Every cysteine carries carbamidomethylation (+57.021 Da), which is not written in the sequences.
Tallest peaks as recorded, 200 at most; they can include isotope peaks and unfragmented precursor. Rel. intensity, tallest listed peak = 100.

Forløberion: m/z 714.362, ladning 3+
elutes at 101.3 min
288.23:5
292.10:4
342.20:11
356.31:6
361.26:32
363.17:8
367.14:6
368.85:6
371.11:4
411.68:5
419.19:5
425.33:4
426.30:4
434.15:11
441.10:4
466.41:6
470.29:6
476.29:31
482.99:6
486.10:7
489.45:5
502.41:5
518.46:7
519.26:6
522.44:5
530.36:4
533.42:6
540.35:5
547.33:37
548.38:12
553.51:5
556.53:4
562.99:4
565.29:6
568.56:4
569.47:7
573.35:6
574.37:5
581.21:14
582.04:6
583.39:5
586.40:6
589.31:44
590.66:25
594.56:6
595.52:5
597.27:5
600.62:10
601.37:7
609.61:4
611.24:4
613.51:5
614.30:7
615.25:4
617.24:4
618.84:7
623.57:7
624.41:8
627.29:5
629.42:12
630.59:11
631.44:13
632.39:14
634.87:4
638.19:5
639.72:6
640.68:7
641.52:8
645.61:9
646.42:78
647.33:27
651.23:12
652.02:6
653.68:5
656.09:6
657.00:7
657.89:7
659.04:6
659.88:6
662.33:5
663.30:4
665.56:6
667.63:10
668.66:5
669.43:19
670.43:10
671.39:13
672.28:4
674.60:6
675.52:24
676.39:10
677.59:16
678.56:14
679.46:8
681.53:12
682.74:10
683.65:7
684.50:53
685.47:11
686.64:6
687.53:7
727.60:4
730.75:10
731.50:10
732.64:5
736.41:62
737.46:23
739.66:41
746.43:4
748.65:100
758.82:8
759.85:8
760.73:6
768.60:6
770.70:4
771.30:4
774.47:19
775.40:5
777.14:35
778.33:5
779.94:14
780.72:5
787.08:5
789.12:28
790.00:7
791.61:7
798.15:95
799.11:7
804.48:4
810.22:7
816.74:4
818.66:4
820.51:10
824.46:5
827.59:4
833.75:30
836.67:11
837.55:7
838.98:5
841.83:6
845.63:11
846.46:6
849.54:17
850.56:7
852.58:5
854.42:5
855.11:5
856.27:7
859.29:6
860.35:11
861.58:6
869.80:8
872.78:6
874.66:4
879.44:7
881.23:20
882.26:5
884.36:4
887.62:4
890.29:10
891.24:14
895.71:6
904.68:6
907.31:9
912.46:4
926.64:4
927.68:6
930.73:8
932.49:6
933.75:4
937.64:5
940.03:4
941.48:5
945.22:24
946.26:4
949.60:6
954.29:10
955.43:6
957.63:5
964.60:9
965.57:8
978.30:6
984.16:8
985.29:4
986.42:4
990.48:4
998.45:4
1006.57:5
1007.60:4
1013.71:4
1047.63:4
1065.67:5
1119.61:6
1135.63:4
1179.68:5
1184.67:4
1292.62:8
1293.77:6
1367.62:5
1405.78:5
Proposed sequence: AYQALVQSTNTDLFLDWR (near certain, 99%)
Explained intensity: 48% | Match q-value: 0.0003 | Species: Mesomycoplasma hyopneumoniae | Neutral mass: 2140.064 Da | Stretches of unproven order: A1-Y2, S8-T9
Interpreted peaks: y2 = 361.26 | y3 = 476.29 | y5 = 736.41 | y6 = 849.54 | y7 = 964.60 | y8 = 1065.67 | y9 = 1179.68 | y9++ = 590.66 | y11++ = 684.50 | y12++ = 748.65 | y13++ = 798.15 | y15++ = 890.29 | y16++ = 954.29 | b3 = 363.17 | b4 = 434.15 | b5 = 547.33 | b6 = 646.42 | b7 = 774.47 | b12 = 1292.62 | b13 = 1405.78 | b14++ = 777.14 | b15++ = 833.75 | b16++ = 891.24 | b17++ = 984.16 | y11-H2O++ = 675.52 | y12-H2O++ = 739.66 | y13-H2O++ = 789.12 | y14-H2O++ = 845.63 | y16-H2O++ = 945.22 | b6-NH3 = 629.42 | y4 or b11++ = 589.31 | b5 isotope = 548.38 | b6 isotope = 647.33 | y5 isotope = 737.46 | b7 isotope = 775.40 | y6 isotope = 850.56 | b12 isotope = 1293.77

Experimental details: Organisms in this study: Mesomycoplasma hyopneumoniae 232 and Mycoplasma feriruminatoris. Conditions of this sample: strain: 232; material: cells; medium: Hayflick medium without glucose with 0.5% sodium pyruvate; time: 48 h growth. enzyme=trypsin. The instrument in this experiment was LTQ Orbitrap Velos; ions were fragmented by CID. MS2 resolution: low (0.5 m/z tolerance).